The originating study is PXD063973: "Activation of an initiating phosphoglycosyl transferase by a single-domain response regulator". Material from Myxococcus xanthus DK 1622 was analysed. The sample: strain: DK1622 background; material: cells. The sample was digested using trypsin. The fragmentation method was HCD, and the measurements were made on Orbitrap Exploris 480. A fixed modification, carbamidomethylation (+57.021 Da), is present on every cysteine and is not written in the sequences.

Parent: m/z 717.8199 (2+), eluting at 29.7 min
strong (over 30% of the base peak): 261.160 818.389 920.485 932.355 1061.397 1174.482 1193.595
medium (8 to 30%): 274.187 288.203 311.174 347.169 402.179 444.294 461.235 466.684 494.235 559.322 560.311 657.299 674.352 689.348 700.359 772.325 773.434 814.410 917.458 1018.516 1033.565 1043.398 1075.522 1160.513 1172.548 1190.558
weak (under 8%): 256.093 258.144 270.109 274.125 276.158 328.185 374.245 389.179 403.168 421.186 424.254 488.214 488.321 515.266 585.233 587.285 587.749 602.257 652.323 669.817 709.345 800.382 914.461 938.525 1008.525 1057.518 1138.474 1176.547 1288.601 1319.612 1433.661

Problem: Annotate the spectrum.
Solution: b2 (261.160) | y3 (347.169) | b3 (374.245) | y7²⁺ (466.684) | y4 (494.235) | y9²⁺ (587.749) | y5 (657.299) | y6 (772.325) | y7 (932.355) | y8 (1061.397) | y9 (1174.482)

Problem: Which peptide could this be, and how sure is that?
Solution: FILECDYFN(deam)GR - 0.95

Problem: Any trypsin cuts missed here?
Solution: There are none.

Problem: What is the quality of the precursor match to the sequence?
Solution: Error -2.3 ppm vs. calculated m/z 717.8216.

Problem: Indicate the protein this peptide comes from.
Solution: Oxidoreductase, short chain dehydrogenase/reductase family (MXAN_0211, Q1DFT0), residues 228 to 238.

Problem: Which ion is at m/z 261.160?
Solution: m/z 261.160 is identified as b2, representing the first 2 residues (FI), charge 1+.